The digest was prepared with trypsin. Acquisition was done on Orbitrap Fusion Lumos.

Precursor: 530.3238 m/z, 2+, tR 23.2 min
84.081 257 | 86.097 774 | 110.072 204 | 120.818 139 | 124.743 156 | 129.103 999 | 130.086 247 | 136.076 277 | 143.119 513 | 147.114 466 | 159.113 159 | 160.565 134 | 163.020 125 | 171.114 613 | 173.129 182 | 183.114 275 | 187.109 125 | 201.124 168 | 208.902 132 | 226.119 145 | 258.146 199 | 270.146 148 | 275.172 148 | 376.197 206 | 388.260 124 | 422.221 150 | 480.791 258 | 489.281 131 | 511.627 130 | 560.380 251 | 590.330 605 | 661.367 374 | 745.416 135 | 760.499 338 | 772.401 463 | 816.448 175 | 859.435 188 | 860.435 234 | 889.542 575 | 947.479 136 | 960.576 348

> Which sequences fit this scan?
VAESIATIKK
ID confidence: very strong, 99%
Alternative assignments: nothing close

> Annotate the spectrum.
129.103 (y1-H2O); 86.097 (L/I immonium); 171.114 (b2); 889.542 (y8); 143.119 (a2); 147.114 (y1); 960.576 (y9); 760.499 (y7); 480.791 (y9^2+); 84.081 (K-NH3 immonium); 560.380 (y5); 130.086 (y1-NH3)

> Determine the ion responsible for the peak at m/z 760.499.
mz=760.499; ion=y7; description=the last 7 residues (SIATIKK), charge 1+

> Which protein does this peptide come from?
Uncharacterized protein (PIOMA14_I_0681, A0A0S3UI45), residues 29 to 38; the same sequence is also encoded elsewhere (other genes: 11).

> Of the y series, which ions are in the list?
y1, y5, y7, y8 and y9.

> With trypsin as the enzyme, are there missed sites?
1 (after K9).